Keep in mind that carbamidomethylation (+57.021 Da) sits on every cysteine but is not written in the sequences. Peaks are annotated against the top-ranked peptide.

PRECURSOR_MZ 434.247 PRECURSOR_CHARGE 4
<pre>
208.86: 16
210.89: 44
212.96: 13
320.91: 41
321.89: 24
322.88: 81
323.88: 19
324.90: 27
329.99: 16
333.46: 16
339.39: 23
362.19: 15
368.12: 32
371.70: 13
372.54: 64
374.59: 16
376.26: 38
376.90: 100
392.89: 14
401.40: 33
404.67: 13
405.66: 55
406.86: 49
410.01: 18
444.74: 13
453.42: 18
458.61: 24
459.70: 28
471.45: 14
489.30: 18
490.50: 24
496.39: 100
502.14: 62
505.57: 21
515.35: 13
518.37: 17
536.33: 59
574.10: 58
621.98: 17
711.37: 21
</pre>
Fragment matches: 376.26 [y3 +KTK] | 489.30 [y4 +L] | 502.14 [y12+++] | 574.10 [b9++] | 212.96 [b2-H2O]
Candidate: DDFRQAREKVLKTK, probability 0.99
Modified residues: none
Chemical formula: C75H128N24O23
Monoisotopic mass: 1732.9584 Da
Share of listed intensity explained: 15%
Bond coverage: 4 of 13
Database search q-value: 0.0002
Observed mass: 1732.959 Da

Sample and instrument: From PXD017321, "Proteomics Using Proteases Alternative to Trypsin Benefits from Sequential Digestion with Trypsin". The sample was sourced from Schizosaccharomyces pombe OY26. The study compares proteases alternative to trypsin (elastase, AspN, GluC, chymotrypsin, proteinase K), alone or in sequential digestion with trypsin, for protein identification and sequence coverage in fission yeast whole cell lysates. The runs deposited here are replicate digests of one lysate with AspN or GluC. Sample conditions: strain: oy26; material: whole cell lysate; extract: in-gel digest with AspN. The protease here was Asp-N. Instrument used: LTQ Orbitrap Elite. Fragmentation used: CID. Fragment masses are of low resolution, good to about 0.5 m/z.